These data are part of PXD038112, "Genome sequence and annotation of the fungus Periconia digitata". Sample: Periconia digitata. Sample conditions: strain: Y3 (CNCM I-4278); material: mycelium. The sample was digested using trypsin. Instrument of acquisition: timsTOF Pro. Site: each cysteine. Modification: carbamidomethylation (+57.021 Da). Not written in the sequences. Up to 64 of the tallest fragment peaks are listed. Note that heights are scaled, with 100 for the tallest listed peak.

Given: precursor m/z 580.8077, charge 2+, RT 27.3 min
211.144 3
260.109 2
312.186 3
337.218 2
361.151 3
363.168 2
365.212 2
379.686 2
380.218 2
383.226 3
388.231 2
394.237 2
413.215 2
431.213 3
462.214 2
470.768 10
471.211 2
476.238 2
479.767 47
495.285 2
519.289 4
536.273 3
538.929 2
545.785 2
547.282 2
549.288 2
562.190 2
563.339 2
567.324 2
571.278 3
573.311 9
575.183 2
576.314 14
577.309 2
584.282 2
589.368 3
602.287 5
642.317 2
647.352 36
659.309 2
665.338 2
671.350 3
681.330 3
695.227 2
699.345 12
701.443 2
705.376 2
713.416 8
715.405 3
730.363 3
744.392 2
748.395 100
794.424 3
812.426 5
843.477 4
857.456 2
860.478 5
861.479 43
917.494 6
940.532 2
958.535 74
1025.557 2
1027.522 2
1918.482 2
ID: AMPLTAGMQIK, 0.99
Modified residues: none
Theoretical neutral mass: 1159.6093 Da
Error: -7.3 ppm
Explained intensity: 73%
Protein: MIF4G domain-containing protein (PDIGIT_LOCUS13472, A0A9W4XYS2)
Protein's organism: Periconia digitata
Neutral mass: 1159.601 Da
Matched peaks:
519.289  y4
576.314  y5
647.352  y6
748.395  y7
861.479  y8
958.535  y9
479.767  y9^2+
413.215  b4
642.317  b7
843.477  y8-H2O
940.532  y9-H2O
470.768  y9-H2O^2+
536.273  y10-H2O^2+
211.144  PL internal
312.186  PLT internal
361.151  TAGM internal
383.226  PLTA internal